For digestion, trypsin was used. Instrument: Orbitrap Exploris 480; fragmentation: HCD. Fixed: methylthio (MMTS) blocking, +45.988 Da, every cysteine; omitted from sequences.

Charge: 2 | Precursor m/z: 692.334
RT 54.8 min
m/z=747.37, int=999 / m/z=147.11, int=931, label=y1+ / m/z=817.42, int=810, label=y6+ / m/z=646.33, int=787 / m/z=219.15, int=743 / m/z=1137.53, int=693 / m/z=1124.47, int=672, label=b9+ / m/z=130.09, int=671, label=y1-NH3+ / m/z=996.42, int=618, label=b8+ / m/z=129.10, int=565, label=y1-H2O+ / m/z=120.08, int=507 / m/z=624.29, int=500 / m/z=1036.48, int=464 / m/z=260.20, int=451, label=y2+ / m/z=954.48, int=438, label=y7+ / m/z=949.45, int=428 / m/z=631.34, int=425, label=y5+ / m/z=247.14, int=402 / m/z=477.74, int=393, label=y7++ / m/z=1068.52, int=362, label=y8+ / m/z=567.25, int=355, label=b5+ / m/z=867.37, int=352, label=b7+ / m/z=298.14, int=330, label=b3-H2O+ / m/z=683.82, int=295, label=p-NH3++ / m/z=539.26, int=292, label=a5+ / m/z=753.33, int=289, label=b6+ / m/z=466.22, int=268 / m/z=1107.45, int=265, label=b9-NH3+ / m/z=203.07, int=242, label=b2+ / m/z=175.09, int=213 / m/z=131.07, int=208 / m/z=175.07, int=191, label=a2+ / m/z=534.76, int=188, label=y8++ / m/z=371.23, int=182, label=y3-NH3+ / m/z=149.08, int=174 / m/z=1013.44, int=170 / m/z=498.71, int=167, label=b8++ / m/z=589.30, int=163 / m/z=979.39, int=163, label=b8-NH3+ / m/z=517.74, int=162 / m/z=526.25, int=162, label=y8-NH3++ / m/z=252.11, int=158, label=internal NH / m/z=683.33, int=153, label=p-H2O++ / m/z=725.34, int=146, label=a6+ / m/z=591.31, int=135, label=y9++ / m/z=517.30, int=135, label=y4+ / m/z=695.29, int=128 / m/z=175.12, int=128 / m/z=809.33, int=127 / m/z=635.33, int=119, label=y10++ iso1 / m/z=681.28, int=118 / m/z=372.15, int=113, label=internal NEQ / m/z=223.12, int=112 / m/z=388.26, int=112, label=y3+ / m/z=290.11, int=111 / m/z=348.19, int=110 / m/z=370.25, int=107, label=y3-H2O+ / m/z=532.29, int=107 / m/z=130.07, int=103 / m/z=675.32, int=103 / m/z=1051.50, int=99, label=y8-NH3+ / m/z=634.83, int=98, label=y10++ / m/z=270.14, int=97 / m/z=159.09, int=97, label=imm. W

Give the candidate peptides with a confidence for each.
DSINHWNEQIK
Chance of being right: 0.99

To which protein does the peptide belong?
Uncharacterized protein (AXG93_537s1040, A0A176WE81), residues 284 to 294.